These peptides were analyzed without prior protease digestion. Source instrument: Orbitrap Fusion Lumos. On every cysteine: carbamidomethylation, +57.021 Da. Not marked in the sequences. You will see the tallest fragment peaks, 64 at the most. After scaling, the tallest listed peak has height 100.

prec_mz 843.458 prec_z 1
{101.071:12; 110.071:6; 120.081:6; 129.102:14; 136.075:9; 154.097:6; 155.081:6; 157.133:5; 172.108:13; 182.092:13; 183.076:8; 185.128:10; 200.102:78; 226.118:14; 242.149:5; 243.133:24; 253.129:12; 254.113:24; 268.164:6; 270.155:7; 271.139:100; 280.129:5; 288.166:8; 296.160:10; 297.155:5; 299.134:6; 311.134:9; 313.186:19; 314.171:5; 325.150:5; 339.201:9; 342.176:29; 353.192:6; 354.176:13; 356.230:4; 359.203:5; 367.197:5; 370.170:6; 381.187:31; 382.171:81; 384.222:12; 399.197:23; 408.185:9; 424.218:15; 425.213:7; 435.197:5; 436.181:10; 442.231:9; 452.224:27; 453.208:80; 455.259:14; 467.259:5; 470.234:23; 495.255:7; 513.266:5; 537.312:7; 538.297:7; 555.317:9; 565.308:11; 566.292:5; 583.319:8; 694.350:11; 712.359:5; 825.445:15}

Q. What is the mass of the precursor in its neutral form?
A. Neutral mass = 1 × (m/z − 1.00728) = 842.451 Da.

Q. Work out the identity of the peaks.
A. a1 (101.07), int. AL-CO (157.13), a2 (172.11), int. AL (185.13), b2 (200.10), y2-H2O (243.13), b3 (271.14), int. ALE-H2O (296.16), int. QAL (313.19), int. ALE (314.17), int. AAQA (342.18), b4-H2O (381.19), b4-NH3 (382.17), int. AQAL (384.22), b4 (399.20), int. QALE (442.23), b5-H2O (452.22), b5-NH3 (453.21), b5 (470.23), y5-H2O (555.32), b6-H2O (565.31), b6-NH3 (566.29), b6 (583.32), b7-H2O (694.35), b7 (712.36), prec-H2O (825.45)

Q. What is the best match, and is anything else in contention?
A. QAAQALEL
Probability: 99%

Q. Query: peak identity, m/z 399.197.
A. The ion b4 gives the peak at m/z 399.197; it corresponds to the first 4 residues (QAAQ), charge 1+.

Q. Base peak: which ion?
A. m/z 271.139: b3, the first 3 residues (QAA), charge 1+.